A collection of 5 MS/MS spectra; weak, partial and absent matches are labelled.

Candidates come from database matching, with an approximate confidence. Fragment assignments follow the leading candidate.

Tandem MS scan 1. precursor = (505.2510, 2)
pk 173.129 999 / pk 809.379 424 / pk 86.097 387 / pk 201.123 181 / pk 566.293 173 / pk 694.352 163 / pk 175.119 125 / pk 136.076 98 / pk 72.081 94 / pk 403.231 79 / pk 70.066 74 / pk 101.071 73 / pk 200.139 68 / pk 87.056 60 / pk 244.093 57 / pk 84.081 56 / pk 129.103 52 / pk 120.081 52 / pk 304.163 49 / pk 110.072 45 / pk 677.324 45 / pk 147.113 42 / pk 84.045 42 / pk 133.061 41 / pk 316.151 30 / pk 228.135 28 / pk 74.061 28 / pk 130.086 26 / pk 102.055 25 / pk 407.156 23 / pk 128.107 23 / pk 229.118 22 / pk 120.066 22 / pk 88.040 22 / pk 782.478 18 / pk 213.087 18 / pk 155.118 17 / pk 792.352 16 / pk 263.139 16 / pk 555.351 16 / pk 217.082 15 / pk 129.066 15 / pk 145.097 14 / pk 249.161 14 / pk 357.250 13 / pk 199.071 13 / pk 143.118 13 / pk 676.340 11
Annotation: 175.119: y1 +R, 304.163: y2 +E, 403.231: y3 +V, 566.293: y4 +Y, 694.352: y5 +Q, 809.379: y6 +D, 201.123: b2 +SL, 316.151: b3 +D, 676.340: y5-H2O, 677.324: y5-NH3, 792.352: y6-NH3, 173.129: a2, 229.118: int LD, 244.093: int DQ, 263.139: int YV, 407.156: int DQY, 72.081: imm. V, 84.045: imm. E-H2O, 86.097: imm. L/I, 88.040: imm. D, 101.071: imm. Q, 102.055: imm. E, 136.076: imm. Y
Shortlist: {"SLDQYVER": "near certain"}
Intensity explained: 80%
Precursor neutral mass: 1008.487 Da

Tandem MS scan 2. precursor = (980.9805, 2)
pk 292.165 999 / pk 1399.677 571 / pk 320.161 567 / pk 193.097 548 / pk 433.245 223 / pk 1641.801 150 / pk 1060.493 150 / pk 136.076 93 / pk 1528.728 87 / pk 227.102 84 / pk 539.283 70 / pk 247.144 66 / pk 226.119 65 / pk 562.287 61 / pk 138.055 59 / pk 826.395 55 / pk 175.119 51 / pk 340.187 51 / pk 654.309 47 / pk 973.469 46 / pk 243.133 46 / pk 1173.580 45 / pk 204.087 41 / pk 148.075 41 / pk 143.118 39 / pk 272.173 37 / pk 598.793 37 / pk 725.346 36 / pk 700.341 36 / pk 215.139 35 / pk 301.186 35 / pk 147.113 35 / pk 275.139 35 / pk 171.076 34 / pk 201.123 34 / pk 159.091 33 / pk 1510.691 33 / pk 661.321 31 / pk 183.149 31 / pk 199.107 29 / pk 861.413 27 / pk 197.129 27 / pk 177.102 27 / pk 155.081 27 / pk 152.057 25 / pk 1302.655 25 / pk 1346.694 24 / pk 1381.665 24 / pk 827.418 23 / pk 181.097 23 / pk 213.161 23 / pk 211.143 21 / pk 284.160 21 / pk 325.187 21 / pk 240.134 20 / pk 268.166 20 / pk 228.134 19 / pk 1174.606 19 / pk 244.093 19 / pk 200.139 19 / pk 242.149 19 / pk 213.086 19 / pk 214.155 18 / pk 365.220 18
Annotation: 147.113: y1 +K, 365.220: y3 +FA, 539.283: y5 +SS, 654.309: y6 +D, 725.346: y7 +A, 826.395: y8 +T, 973.469: y9 +F, 1060.493: y10 +S, 1173.580: y11 +I, 1399.677: y13 +PE, 700.341: y13++, 1528.728: y14 +E, 1641.801: y15 +L, 320.161: b2 +(cam)-YV, 433.245: b3 +L, 562.287: b4 +E, 200.139: y2-H2O, 201.123: y2-NH3, 1381.665: y13-H2O, 193.097: a1, 292.165: a2, 199.107: int EP-CO, 213.161: int VL, 215.139: int LE-CO, 227.102: int EP, 243.133: int LE, 340.187: int LEP, 136.076: imm. Y
Shortlist: {"(cam)-YVLEPEISFTADSSFAK": "likely"}
Precursor neutral mass: 1959.946 Da

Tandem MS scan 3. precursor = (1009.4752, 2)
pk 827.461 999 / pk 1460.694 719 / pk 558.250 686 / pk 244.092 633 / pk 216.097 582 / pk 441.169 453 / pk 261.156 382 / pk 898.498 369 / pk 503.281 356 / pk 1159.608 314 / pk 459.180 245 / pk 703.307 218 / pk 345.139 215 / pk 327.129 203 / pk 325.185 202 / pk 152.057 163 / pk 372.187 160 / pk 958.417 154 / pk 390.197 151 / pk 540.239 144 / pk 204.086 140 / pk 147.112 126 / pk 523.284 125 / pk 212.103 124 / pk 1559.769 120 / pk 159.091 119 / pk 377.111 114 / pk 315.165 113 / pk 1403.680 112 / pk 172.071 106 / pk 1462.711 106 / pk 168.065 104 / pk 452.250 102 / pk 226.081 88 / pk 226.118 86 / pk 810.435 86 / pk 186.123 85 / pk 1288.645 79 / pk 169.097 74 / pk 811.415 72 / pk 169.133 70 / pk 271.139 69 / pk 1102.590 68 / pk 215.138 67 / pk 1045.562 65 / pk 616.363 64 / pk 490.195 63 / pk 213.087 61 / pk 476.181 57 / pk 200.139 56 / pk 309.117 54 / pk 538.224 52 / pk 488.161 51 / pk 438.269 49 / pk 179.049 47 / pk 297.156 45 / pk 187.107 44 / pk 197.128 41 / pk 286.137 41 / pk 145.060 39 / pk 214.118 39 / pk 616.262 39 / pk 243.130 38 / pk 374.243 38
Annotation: 147.112: y1 +K, 261.156: y2 +N, 390.197: y3 +E, 503.281: y4 +L, 616.363: y5 +I, 827.461: y7 +PN, 898.498: y8 +A, 1045.562: y9 +F, 523.284: y9++, 1102.590: y10 +G, 1159.608: y11 +G, 1288.645: y12 +E, 1403.680: y13 +D, 1460.694: y14 +G, 1559.769: y15 +V, 244.092: b2 +(cam)-DA, 345.139: b3 +T, 459.180: b4 +N, 558.250: b5 +V, 372.187: y3-H2O, 810.435: y7-NH3, 226.081: b2-H2O, 327.129: b3-H2O, 441.169: b4-H2O, 540.239: b5-H2O, 145.060: a1, 216.097: a2, 169.097: int AP, 186.123: int NV-CO, 212.103: int PN, 214.118: int NV, 271.139: int NVG, 297.156: int TNV-H2O, 315.165: int TNV, 325.185: int PNI, 438.269: int PNIL
Shortlist: {"(cam)-DATNVGDEGGFAPNILENK": "likely"}
Precursor neutral mass: 2016.936 Da

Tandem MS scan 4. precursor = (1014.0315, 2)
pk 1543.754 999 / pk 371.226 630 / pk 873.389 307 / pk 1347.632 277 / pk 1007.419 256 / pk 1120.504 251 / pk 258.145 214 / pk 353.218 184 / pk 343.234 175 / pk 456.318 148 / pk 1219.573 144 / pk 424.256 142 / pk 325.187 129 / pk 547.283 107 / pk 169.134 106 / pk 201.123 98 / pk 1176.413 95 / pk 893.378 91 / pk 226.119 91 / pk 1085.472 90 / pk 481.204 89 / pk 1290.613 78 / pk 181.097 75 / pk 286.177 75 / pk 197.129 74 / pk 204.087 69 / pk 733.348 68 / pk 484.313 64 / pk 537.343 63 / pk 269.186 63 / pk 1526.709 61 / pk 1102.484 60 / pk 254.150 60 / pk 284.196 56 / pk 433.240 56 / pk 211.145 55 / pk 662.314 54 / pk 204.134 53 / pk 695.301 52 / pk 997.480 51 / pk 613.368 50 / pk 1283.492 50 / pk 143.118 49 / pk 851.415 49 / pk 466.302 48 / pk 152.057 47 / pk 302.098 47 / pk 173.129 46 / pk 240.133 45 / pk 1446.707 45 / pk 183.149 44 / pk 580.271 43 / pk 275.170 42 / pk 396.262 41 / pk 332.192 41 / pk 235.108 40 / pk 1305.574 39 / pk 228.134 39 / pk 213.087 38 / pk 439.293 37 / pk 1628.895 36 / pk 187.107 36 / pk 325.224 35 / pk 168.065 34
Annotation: no assignments
Shortlist: unknown
Precursor neutral mass: 2026.048 Da

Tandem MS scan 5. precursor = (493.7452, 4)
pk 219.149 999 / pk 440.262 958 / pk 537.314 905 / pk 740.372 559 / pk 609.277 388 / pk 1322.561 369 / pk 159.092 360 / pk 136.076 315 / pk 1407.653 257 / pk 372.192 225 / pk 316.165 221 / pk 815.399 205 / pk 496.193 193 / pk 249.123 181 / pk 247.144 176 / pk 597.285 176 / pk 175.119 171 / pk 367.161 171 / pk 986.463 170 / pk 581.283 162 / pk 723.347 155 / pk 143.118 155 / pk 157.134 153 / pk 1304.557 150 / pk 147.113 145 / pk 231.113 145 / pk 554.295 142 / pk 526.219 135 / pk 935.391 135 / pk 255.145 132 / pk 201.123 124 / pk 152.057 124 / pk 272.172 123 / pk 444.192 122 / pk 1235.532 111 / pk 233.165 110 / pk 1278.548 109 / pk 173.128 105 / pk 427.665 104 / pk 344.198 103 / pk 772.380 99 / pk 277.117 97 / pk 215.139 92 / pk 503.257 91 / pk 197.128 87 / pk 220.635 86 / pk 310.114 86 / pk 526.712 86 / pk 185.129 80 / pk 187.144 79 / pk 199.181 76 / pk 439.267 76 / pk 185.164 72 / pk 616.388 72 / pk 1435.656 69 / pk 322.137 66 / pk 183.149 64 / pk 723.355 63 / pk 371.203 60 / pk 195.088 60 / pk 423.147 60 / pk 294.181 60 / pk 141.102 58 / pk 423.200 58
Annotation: 175.119: y1 +R, 272.172: y2 +P, 440.262: y4 +PA, 220.635: y4++, 537.314: y5 +P, 1322.561: b12, 1435.656: b13 +I, 255.145: y2-NH3, 1304.557: b12-H2O, 1407.653: a13
Shortlist: {"DNHLLGTFDLTGIPPAPR + a calcium ion in place of two protons (+37.947 Da) (site open)": "toss-up"}
Precursor neutral mass: 1970.952 Da

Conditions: This sample is of Mus musculus origin. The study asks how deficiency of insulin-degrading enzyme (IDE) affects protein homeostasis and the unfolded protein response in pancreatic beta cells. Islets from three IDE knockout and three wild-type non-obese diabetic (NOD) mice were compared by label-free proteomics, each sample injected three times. The proteins underwent trypsin digestion. The mass spectrometer was timsTOF. Where isotope peaks gave a fragment's charge, it was converted to its singly charged m/z.